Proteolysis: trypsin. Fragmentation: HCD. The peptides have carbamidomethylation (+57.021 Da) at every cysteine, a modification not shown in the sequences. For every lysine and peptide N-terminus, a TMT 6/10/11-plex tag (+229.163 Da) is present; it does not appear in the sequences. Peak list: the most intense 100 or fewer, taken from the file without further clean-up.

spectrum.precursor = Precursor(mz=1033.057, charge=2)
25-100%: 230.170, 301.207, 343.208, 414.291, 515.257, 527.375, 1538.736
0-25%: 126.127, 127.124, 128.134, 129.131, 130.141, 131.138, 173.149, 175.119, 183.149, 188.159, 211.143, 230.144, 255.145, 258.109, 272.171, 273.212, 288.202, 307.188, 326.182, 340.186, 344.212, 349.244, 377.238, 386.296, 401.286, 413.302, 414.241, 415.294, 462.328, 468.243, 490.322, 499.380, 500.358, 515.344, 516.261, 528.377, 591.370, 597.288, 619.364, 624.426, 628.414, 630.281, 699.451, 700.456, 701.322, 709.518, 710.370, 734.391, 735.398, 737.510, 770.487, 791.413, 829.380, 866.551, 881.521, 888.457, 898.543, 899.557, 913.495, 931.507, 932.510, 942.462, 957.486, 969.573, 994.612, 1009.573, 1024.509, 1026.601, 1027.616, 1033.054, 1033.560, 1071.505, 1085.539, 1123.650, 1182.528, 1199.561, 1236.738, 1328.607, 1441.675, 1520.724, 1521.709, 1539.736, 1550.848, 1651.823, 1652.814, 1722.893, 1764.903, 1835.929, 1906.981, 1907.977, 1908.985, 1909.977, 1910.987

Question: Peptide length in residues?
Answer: The peptide has 17 residues.

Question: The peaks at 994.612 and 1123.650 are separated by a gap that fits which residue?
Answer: Taking the difference yields 129.038, in agreement with glutamate (E), residue mass 129.043.

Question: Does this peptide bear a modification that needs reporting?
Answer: The answer is no.

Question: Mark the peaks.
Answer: 175.12 y1 +R | 272.17 y2 +P | 343.21 y3 +A | 515.26 y5 +GD | 630.28 y6 +D | 701.32 y7 +A | 829.38 y8 +Q | 942.46 y9 +L | 1071.51 y10 +E | 1199.56 y11 +Q | 1328.61 y12 +E | 1538.74 y14 +PL | 1651.82 y15 +L | 1764.90 y16 +L | 301.21 b1 +A | 414.29 b2 +L | 527.38 b3 +L | 624.43 b4 +P | 737.51 b5 +L | 866.55 b6 +E | 994.61 b7 +Q | 1123.65 b8 +E | 1236.74 b9 +L | 1550.85 b12 +QAD | 1722.89 b14 +GD | 255.15 y2-NH3 | 326.18 y3-NH3 | 1182.53 y11-NH3 | 1520.72 y14-H2O | 1521.71 y14-NH3 | 273.21 a1 | 386.30 a2 | 499.38 a3 | 709.52 a5 | 1033.05 p++ | 183.15 internal LP-CO | 211.14 internal LP | 258.11 internal EQ | 340.19 internal PLE | 468.24 internal PLEQ | 597.29 internal PLEQE | 710.37 internal PLEQEL | 230.17 whole tag | 126.13 reporter | 127.12 reporter | 128.13 reporter | 129.13 reporter | 130.14 reporter | 131.14 reporter | 344.21 y3 iso1 | 415.29 b2 iso1 | 516.26 y5 iso1 | 528.38 b3 iso1 | 1033.56 p++ iso1 | 1539.74 y14 iso1 | 1652.81 y15 iso1

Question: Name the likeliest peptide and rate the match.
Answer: ALLPLEQELQADGDAPR
Match probability: 99%

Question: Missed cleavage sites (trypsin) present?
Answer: Zero.

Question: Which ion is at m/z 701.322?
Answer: m/z 701.322 is identified as y7, representing the last 7 residues (ADGDAPR), charge 1+.